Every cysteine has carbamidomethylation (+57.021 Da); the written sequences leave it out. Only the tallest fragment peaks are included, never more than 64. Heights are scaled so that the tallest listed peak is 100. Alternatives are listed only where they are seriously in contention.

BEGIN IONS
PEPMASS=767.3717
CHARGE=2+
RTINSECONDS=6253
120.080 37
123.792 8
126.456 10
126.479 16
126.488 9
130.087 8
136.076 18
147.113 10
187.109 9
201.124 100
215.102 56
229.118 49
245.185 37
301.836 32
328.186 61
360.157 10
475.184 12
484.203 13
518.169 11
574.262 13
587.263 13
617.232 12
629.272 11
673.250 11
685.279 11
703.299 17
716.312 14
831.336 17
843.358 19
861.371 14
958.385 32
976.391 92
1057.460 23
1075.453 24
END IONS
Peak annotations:
187.109,a(2)
201.124,DL-CO internal
215.102,b(2)
229.118,DL internal
245.185,y(2)
328.186,b(3)
360.157,DLM internal
475.184,DLMD internal
574.262,b(5)
685.279,b(6)-H2O
703.299,b(6)
843.358,b(8)-H2O
861.371,b(8)
958.385,b(9)-H2O
976.391,b(9)
1057.460,b(10)-H2O
1075.453,b(10)
Interpretation: VDLMDEGTDVVDIL
Posterior probability: 0.99
Chemical formula: C65H108N14O26S; Error: +0.6 ppm; Share of listed intensity explained: 70%; Protein's organism: Sordaria macrospora; Neutral mass: 1532.729 Da; Peptide ends: one end was not made by the enzyme

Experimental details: Organism: Sordaria macrospora. Sample conditions: strain: R19027 (wild type); genotype: wild type; genome: PRJNA391581; material: mycelium; time: 7 days; medium: BMM liquid medium; method: trypsin digestion, pH 8. Enzyme used for proteolysis: trypsin.